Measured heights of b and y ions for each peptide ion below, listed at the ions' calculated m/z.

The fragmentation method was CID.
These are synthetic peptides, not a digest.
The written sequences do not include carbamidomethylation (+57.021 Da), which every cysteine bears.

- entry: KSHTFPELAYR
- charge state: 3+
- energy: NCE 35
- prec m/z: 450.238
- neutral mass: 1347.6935
|Peak m/z|INTENSITY|annotation|
|-----|-----|-----|
|175.119|2|y(1)|
|177.100|1|b(3)²⁺|
|205.113|1|y(3)²⁺|
|216.134|1|b(2)|
|261.655|2|y(4)²⁺|
|301.158|8|b(5)²⁺|
|326.177|1|y(5)²⁺|
|338.182|5|y(2)|
|349.685|3|b(6)²⁺|
|353.193|2|b(3)|
|374.703|100|y(6)²⁺|
|409.219|14|y(3)|
|414.206|12|b(7)²⁺|
|448.237|1|y(7)²⁺|
|454.241|1|b(4)|
|470.748|9|b(8)²⁺|
|498.761|1|y(8)²⁺|
|506.267|4|b(9)²⁺|
|522.303|17|y(4)|
|567.291|1|y(9)²⁺|
|587.798|1|b(10)²⁺|
|601.309|23|b(5)|
|610.807|3|y(10)²⁺|
|651.346|6|y(5)|
|698.362|1|b(6)|
|748.399|15|y(6)|
|827.405|1|b(7)|
|895.467|1|y(7)|
|940.489|1|b(8)|
|996.515|1|y(8)|
|1011.526|1|b(9)|

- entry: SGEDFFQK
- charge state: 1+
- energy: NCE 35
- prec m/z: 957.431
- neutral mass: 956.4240
|Peak m/z|INTENSITY|annotation|
|-----|-----|-----|
|274.103|2|b(3)|
|275.171|7|y(2)|
|389.130|26|b(4)|
|422.240|50|y(3)|
|536.199|19|b(5)|
|569.308|58|y(4)|
|683.267|17|b(6)|
|684.335|70|y(5)|
|811.326|6|b(7)|
|813.378|100|y(6)|
|870.399|2|y(7)|

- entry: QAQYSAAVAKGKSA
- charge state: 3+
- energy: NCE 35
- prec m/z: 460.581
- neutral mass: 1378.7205
|Peak m/z|INTENSITY|annotation|
|-----|-----|-----|
|153.095|1|y(3)²⁺|
|177.087|3|y(2)|
|200.103|4|b(2)|
|245.653|1|y(5)²⁺|
|281.171|4|y(6)²⁺|
|305.182|1|y(3)|
|328.162|3|b(3)|
|330.706|9|y(7)²⁺|
|362.203|7|y(4)|
|366.224|10|y(8)²⁺|
|401.743|28|y(9)²⁺|
|445.259|100|y(10)²⁺|
|490.298|5|y(5)|
|491.225|2|b(4)|
|526.790|69|y(11)²⁺|
|538.280|1|b(11)²⁺|
|561.336|15|y(6)|
|578.257|1|b(5)|
|590.820|30|y(12)²⁺|
|602.328|2|b(12)²⁺|
|626.338|8|y(13)²⁺|
|645.844|8|b(13)²⁺|
|649.294|1|b(6)|
|660.404|5|y(7)|
|720.331|1|b(7)|
|731.441|1|y(8)|
|802.478|2|y(9)|
|819.400|1|b(8)|
|889.510|1|y(10)|
|890.437|1|b(9)|
|1052.573|1|y(11)|
|1075.553|1|b(11)|

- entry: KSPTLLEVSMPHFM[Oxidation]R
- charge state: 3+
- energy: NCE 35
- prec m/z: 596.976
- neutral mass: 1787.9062
|Peak m/z|INTENSITY|annotation|
|-----|-----|-----|
|175.119|2|y(1)|
|216.134|6|b(2)|
|235.115|3|y(3)²⁺|
|264.163|1|b(5)²⁺|
|303.644|3|y(4)²⁺|
|313.187|1|b(3)|
|320.705|5|b(6)²⁺|
|322.154|2|y(2)|
|352.171|25|y(5)²⁺|
|385.226|11|b(7)²⁺|
|414.235|4|b(4)|
|417.691|4|y(6)²⁺|
|434.761|4|b(8)²⁺|
|461.207|8|y(7)²⁺|
|469.223|13|y(3)|
|478.277|6|b(9)²⁺|
|510.741|14|y(8)²⁺|
|527.319|7|b(5)|
|543.797|7|b(10)²⁺|
|592.323|1|b(11)²⁺|
|606.282|5|y(4)|
|631.805|11|y(10)²⁺|
|640.403|8|b(6)|
|688.347|56|y(11)²⁺|
|703.334|58|y(5)|
|734.387|3|b(13)²⁺|
|738.871|5|y(12)²⁺|
|769.445|13|b(7)|
|787.397|100|y(13)²⁺|
|807.905|4|b(14)²⁺|
|830.913|72|y(14)²⁺|
|834.375|8|y(6)|
|868.514|6|b(8)|
|921.407|15|y(7)|
|955.546|11|b(9)|
|1020.475|5|y(8)|
|1086.586|8|b(10)|
|1149.518|4|y(9)|
|1262.602|1|y(10)|
|1375.686|1|y(11)|

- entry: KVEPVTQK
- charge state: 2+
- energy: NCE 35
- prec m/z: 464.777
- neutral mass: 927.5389
|Peak m/z|INTENSITY|annotation|
|-----|-----|-----|
|147.113|9|y(1)|
|228.171|11|b(2)|
|238.147|2|y(4)²⁺|
|275.171|5|y(2)|
|277.171|10|b(5)²⁺|
|327.695|5|b(6)²⁺|
|351.195|5|y(6)²⁺|
|357.213|29|b(3)|
|376.219|13|y(3)|
|391.724|7|b(7)²⁺|
|400.729|8|y(7)²⁺|
|454.266|13|b(4)|
|475.287|7|y(4)|
|553.334|31|b(5)|
|572.340|94|y(5)|
|654.382|18|b(6)|
|701.383|73|y(6)|
|782.441|22|b(7)|
|800.451|100|y(7)|

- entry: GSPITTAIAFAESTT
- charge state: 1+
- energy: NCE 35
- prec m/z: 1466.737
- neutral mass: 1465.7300
|Peak m/z|INTENSITY|annotation|
|-----|-----|-----|
|437.188|1|y(4)|
|456.245|1|b(5)|
|508.225|2|y(5)|
|557.293|3|b(6)|
|628.330|3|b(7)|
|655.293|1|y(6)|
|726.330|4|y(7)|
|741.414|12|b(8)|
|812.451|24|b(9)|
|839.415|6|y(8)|
|910.452|3|y(9)|
|959.520|43|b(10)|
|1011.499|2|y(10)|
|1030.557|45|b(11)|
|1112.547|12|y(11)|
|1159.599|100|b(12)|
|1225.631|1|y(12)|
|1246.631|60|b(13)|
|1322.684|14|y(13)|
|1347.679|65|b(14)|
|1409.716|1|y(14)|

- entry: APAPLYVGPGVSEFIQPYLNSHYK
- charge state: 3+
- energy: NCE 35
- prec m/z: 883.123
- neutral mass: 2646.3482
|Peak m/z|INTENSITY|annotation|
|-----|-----|-----|
|267.637|1|y(4)²⁺|
|310.176|2|y(2)|
|324.659|1|y(5)²⁺|
|337.187|1|b(4)|
|381.201|1|y(6)²⁺|
|447.235|1|y(3)|
|450.271|6|b(5)|
|462.732|1|y(7)²⁺|
|534.267|4|y(4)|
|575.288|3|y(9)²⁺|
|613.334|11|b(6)|
|631.830|2|y(10)²⁺|
|648.310|7|y(5)|
|705.364|7|y(11)²⁺|
|712.403|29|b(7)|
|761.394|9|y(6)|
|769.424|14|b(8)|
|813.402|8|y(13)²⁺|
|862.936|10|y(14)²⁺|
|866.477|7|b(9)|
|891.446|1|y(15)²⁺|
|923.499|3|b(10)|
|924.457|23|y(7)|
|939.973|22|y(16)²⁺|
|968.484|58|y(17)²⁺|
|1018.018|29|y(18)²⁺|
|1021.510|100|y(8)|
|1022.567|93|b(11)|
|1099.549|23|y(19)²⁺|
|1109.599|3|b(12)|
|1149.569|23|y(9)|
|1156.092|1|y(20)²⁺|
|1169.597|11|b(22)²⁺|
|1204.618|53|y(21)²⁺|
|1238.642|25|b(13)|
|1251.129|3|b(23)²⁺|
|1262.653|7|y(10)|
|1385.710|19|b(14)|
|1409.721|2|y(11)|
|1498.794|7|b(15)|
|1538.764|1|y(12)|
|1625.796|1|y(13)|
|1626.853|9|b(16)|
|1781.886|1|y(15)|
|1935.960|1|y(17)|

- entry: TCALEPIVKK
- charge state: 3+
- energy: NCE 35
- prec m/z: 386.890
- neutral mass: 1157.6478
|Peak m/z|INTENSITY|annotation|
|-----|-----|-----|
|138.108|1|y(2)²⁺|
|147.113|3|y(1)|
|244.184|2|y(4)²⁺|
|262.086|22|b(2)|
|275.208|2|y(2)|
|292.710|39|y(5)²⁺|
|333.123|5|b(3)|
|357.231|3|y(6)²⁺|
|374.276|17|y(3)|
|413.773|10|y(7)²⁺|
|446.207|11|b(4)|
|449.292|100|y(8)²⁺|
|487.360|4|y(4)|
|506.778|2|b(9)²⁺|
|529.307|21|y(9)²⁺|
|575.249|12|b(5)|
|584.413|15|y(5)|
|672.302|3|b(6)|
|713.456|4|y(6)|
|785.386|1|b(7)|
|826.540|1|y(7)|
|884.455|1|b(8)|

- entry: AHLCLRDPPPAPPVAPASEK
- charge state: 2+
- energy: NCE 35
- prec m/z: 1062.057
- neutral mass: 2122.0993
|Peak m/z|INTENSITY|annotation|
|-----|-----|-----|
|322.187|1|b(3)|
|363.187|1|y(3)|
|434.225|1|y(4)|
|482.218|1|b(4)|
|531.277|4|y(5)|
|532.293|1|y(11)²⁺|
|579.298|1|b(10)²⁺|
|580.819|1|y(12)²⁺|
|595.302|1|b(5)|
|602.314|2|y(6)|
|629.346|1|y(13)²⁺|
|663.343|1|b(12)²⁺|
|701.383|1|y(7)|
|751.403|10|b(6)|
|796.922|1|b(15)²⁺|
|798.436|2|y(8)|
|821.452|1|y(16)²⁺|
|845.448|1|b(16)²⁺|
|866.430|100|b(7)|
|880.967|2|b(17)²⁺|
|895.488|19|y(9)|
|901.467|1|y(17)²⁺|
|924.483|1|b(18)²⁺|
|958.009|4|y(18)²⁺|
|963.483|2|b(8)|
|966.525|1|y(10)|
|989.004|2|b(19)²⁺|
|1026.538|2|y(19)²⁺|
|1063.578|1|y(11)|
|1157.588|1|b(10)|
|1160.631|3|y(12)|
|1228.625|17|b(11)|
|1257.684|87|y(13)|
|1325.678|1|b(12)|
|1372.711|2|y(14)|
|1422.731|1|b(13)|
|1521.799|3|b(14)|
|1528.812|1|y(15)|
|1592.837|5|b(15)|
|1641.896|1|y(16)|
|1689.889|1|b(16)|
|1801.927|1|y(17)|
|1847.958|1|b(18)|
|1915.011|1|y(18)|
|1977.001|1|b(19)|

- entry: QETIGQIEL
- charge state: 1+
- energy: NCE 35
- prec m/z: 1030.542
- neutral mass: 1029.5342
|Peak m/z|INTENSITY|annotation|
|-----|-----|-----|
|359.156|3|b(3)|
|374.229|6|y(3)|
|472.240|14|b(4)|
|502.287|6|y(4)|
|529.262|13|b(5)|
|559.309|24|y(5)|
|657.320|39|b(6)|
|672.393|35|y(6)|
|770.404|99|b(7)|
|773.440|52|y(7)|
|899.447|100|b(8)|
|902.483|2|y(8)|